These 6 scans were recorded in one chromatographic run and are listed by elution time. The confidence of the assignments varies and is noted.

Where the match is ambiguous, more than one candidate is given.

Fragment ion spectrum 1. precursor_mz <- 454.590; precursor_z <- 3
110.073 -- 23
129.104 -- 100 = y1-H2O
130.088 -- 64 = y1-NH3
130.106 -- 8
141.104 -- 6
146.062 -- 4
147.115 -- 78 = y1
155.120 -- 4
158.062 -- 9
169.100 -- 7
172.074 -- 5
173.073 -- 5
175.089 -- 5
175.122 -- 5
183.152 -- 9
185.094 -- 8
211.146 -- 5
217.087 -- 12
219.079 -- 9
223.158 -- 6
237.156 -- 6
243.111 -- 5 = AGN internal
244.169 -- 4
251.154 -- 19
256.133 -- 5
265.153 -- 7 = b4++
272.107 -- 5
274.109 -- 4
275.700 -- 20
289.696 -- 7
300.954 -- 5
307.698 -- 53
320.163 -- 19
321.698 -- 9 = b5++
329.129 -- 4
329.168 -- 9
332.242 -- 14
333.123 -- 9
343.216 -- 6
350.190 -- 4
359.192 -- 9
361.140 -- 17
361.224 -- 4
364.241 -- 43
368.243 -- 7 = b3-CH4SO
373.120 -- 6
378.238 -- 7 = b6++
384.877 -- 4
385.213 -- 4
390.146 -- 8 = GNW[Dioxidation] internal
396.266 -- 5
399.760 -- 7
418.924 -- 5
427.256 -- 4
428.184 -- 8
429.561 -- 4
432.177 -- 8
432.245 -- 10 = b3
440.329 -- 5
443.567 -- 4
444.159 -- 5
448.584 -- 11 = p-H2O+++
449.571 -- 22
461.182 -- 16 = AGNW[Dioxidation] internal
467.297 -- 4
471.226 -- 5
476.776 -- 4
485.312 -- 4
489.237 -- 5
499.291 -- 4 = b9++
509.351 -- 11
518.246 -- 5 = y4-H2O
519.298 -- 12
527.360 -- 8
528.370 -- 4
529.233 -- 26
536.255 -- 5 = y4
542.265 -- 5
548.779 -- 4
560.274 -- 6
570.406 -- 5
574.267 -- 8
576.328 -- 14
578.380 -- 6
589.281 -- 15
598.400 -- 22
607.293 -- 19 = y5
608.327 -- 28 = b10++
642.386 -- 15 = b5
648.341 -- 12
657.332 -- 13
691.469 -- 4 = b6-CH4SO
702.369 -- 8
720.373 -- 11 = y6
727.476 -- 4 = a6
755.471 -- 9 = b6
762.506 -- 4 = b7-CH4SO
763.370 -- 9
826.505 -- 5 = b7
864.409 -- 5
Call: M[Oxidation]RKPIIAGNW[Dioxidation]K [0.90]
Measured neutral mass: 1360.748 Da

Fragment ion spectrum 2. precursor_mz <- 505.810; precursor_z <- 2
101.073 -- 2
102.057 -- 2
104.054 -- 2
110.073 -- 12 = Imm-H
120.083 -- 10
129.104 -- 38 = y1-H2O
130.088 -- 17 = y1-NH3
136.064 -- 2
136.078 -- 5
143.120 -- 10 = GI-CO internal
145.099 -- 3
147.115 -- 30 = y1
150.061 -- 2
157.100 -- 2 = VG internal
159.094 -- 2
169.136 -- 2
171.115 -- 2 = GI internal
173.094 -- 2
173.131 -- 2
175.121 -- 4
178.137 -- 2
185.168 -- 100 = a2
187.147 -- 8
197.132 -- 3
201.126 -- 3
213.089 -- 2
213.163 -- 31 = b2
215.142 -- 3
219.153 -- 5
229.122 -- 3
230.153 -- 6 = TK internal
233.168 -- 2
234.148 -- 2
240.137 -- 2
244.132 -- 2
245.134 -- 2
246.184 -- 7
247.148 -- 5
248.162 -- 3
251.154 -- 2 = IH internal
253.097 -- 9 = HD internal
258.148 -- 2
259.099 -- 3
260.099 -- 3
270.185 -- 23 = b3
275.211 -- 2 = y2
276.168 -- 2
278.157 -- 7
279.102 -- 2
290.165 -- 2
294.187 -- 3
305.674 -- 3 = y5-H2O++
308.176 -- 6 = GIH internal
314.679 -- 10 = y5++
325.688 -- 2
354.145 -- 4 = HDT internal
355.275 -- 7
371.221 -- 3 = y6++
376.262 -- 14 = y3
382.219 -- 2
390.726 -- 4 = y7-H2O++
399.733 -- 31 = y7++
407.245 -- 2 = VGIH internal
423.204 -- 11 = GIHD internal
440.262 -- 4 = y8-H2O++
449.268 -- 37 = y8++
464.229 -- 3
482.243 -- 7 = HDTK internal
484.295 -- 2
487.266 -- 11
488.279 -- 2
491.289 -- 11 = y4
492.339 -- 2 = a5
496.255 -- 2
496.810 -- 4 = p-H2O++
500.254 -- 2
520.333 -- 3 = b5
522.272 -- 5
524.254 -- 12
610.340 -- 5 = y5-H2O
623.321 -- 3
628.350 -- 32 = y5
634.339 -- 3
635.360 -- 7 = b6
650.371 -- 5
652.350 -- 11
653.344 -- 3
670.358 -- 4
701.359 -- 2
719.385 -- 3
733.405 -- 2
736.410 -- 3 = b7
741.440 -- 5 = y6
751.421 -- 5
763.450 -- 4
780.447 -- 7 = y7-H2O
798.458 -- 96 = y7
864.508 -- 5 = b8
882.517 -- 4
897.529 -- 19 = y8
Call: IVGIHDTKK [0.99]
Measured neutral mass: 1009.605 Da

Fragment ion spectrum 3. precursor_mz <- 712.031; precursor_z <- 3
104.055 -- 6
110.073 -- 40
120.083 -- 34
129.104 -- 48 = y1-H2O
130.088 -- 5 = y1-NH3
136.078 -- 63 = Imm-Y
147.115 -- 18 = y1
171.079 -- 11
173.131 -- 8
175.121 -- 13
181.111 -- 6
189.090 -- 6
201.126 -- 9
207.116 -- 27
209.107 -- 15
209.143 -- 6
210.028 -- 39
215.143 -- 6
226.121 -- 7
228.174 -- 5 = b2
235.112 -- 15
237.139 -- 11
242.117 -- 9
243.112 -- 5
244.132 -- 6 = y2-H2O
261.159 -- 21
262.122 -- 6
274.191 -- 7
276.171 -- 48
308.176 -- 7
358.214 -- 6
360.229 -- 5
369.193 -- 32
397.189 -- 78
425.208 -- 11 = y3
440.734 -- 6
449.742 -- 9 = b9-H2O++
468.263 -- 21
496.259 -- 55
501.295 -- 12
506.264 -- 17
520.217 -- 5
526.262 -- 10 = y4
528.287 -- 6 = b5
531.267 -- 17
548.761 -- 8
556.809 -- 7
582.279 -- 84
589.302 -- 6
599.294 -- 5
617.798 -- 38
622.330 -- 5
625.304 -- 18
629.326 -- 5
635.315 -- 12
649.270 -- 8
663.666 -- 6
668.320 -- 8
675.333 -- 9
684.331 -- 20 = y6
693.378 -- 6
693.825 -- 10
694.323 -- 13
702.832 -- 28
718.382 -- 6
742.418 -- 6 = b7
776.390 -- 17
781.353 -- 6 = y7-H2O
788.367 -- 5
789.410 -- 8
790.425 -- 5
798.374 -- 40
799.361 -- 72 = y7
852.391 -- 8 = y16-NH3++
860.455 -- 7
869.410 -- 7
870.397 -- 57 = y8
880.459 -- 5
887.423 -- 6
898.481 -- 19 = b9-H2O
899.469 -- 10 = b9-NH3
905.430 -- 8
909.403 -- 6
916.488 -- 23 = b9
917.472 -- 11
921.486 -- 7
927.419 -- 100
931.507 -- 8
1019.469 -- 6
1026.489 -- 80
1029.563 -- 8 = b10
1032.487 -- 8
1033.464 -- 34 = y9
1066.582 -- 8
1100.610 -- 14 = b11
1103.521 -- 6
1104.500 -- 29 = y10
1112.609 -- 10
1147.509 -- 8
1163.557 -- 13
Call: VKQGDTLSSIAYAN[Deamidated]GTTYDK picked at isotope +1 [0.90]
Measured neutral mass: 2133.071 Da (M+1 peak)

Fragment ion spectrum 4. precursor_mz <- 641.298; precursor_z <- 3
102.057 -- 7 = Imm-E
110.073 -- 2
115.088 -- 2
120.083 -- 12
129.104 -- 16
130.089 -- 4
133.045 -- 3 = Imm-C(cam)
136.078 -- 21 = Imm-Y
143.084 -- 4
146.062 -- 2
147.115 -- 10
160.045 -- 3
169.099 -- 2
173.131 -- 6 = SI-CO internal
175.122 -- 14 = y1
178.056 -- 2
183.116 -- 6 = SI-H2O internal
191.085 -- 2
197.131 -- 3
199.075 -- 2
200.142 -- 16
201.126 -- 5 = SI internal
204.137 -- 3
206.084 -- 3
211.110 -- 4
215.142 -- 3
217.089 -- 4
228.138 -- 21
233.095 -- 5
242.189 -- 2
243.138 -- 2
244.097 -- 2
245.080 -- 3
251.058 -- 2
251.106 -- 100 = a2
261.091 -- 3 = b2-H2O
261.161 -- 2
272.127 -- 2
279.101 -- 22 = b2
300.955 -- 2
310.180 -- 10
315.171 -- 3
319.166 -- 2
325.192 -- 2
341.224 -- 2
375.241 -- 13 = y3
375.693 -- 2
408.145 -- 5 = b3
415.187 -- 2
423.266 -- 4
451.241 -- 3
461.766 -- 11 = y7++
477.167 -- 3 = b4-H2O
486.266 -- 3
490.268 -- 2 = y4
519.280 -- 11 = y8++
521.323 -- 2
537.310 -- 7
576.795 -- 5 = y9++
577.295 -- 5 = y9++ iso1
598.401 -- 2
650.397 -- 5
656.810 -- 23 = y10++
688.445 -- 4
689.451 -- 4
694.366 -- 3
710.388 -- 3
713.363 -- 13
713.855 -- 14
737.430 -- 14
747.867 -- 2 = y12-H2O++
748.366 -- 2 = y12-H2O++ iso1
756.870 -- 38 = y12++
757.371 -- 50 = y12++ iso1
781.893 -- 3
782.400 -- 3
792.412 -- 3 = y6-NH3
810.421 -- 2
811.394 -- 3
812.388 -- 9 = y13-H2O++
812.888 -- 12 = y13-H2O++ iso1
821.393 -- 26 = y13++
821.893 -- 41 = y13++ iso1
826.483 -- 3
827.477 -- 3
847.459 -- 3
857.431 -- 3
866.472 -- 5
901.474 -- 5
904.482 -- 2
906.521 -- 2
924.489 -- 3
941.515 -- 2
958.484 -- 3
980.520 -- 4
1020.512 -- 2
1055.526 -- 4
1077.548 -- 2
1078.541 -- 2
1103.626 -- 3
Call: DYESIC[Carbamidomethyl]DDIYRDSIR picked at isotope +2 [0.99]
Measured neutral mass: 1920.872 Da (M+2 peak)

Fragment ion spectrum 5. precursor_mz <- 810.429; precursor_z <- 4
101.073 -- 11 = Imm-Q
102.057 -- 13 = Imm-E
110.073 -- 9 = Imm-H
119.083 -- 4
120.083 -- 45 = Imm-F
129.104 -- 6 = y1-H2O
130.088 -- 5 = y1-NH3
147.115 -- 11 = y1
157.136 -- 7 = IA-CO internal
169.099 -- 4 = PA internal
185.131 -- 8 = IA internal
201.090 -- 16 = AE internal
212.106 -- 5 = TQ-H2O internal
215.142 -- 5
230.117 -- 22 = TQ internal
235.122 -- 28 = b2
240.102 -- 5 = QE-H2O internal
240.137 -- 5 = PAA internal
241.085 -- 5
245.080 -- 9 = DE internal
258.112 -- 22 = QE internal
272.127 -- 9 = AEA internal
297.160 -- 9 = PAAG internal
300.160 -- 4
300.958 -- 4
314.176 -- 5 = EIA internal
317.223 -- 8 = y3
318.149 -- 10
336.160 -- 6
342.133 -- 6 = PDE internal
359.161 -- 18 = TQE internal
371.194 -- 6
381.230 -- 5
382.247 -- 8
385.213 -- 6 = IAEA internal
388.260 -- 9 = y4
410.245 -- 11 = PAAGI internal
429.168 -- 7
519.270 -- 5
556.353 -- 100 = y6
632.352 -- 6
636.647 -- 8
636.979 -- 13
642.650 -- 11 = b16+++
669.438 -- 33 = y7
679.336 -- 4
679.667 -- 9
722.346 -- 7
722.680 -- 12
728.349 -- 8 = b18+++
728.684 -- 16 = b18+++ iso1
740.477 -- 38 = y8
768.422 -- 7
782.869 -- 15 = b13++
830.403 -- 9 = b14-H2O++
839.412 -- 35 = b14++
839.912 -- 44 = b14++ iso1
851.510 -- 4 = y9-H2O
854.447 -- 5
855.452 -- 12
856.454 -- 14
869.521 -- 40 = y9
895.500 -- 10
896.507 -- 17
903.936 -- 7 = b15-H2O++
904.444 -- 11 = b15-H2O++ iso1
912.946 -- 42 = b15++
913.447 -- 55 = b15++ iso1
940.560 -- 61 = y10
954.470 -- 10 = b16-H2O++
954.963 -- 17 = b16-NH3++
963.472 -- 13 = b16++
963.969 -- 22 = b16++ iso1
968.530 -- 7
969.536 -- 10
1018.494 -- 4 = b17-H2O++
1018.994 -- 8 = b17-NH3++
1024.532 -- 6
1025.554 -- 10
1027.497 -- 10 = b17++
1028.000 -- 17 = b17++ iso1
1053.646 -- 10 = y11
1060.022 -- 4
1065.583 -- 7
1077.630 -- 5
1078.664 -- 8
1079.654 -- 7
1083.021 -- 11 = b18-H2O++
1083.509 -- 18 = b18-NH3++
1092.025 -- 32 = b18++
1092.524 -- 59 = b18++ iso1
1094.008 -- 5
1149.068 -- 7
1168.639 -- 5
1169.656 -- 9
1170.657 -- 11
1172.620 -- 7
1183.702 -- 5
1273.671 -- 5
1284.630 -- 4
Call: HPETNEVM[Oxidation]IRPDELFTQEIAEAIPAAGIK picked at isotope +3 [0.95]
Measured neutral mass: 3237.687 Da (M+3 peak)

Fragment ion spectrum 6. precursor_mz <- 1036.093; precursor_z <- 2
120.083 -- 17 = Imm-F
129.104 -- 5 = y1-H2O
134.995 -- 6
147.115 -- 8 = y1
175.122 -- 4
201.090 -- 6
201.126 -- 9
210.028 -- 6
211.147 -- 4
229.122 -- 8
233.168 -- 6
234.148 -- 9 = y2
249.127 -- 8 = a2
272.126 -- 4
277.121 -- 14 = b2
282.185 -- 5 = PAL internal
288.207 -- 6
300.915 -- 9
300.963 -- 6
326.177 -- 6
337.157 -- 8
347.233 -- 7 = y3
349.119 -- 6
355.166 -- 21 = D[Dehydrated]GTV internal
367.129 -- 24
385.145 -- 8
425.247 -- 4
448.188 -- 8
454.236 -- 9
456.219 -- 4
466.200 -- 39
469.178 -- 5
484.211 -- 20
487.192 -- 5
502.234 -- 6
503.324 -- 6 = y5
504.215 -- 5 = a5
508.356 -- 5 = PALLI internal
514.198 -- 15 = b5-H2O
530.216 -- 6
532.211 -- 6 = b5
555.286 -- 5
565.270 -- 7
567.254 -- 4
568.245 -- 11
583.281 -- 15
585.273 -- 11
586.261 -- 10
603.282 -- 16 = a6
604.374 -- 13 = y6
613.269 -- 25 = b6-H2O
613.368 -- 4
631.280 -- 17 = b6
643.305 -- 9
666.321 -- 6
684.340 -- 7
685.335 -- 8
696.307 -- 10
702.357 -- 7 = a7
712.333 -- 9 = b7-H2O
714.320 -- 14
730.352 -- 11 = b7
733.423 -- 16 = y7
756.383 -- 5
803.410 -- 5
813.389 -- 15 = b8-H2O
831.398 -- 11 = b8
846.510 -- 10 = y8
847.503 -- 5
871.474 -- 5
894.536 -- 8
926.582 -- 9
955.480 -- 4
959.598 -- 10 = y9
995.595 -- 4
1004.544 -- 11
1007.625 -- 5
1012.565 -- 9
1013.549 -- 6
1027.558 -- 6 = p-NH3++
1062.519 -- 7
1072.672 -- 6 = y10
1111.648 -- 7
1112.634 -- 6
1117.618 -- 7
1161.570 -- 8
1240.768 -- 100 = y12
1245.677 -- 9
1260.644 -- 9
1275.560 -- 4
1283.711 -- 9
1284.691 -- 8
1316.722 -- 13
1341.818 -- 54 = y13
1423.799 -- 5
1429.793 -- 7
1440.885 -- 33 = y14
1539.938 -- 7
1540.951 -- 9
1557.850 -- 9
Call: FED[Dehydrated]GTVVTPALLIETGVISK [0.50] or FEDGT[Dehydrated]VVTPALLIETGVISK [0.40]
The doubt is over which residue is modified.
Measured neutral mass: 2070.171 Da

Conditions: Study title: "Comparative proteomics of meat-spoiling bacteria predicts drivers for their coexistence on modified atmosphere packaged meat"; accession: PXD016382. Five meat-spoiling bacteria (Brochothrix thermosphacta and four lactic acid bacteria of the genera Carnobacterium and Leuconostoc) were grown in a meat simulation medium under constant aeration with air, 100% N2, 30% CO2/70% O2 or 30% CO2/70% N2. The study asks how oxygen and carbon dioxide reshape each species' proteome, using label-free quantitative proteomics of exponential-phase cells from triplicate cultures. Digestion enzyme: trypsin. The spectra come from Q Exactive HF-X, and fragmentation was by HCD.